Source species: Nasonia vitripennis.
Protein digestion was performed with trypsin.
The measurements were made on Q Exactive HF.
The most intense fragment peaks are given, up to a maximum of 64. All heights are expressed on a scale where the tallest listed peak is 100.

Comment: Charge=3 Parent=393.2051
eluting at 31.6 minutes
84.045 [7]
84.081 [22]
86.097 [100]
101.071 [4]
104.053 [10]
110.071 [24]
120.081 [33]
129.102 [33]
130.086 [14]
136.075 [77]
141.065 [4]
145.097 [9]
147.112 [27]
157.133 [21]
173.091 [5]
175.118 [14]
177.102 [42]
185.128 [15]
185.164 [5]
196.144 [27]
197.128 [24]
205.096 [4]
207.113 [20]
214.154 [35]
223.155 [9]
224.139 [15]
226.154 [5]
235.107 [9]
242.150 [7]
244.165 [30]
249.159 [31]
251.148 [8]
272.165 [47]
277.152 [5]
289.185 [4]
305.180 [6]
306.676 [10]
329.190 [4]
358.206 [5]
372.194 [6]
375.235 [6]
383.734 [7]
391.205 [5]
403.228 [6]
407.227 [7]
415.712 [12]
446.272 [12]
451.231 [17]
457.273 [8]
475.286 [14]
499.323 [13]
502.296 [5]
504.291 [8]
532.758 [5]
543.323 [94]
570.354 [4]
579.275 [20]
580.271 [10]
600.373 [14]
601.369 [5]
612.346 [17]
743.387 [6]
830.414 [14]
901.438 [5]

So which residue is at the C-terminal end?
Lysine (K).

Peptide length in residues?
A total of 11 residues.

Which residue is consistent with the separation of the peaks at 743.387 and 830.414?
The two peaks differ by 87.027; this matches serine (S), residue mass 87.032.

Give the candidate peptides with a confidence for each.
LYASMHGIGTK [99%]

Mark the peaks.
147.11 (y1), 305.18 (y3), 475.29 (y5), 612.35 (y6), 306.68 (y6++), 743.39 (y7), 372.19 (y7++), 830.41 (y8), 415.71 (y8++), 451.23 (y9++), 532.76 (y10++), 277.15 (b2), 129.10 (y1-H2O), 130.09 (y1-NH3), 457.27 (y5-H2O), 249.16 (a2), 84.08 (immonium K-NH3), 86.10 (immonium L/I), 104.05 (immonium M), 110.07 (immonium H), 136.08 (immonium Y)

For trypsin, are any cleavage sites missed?
None were missed.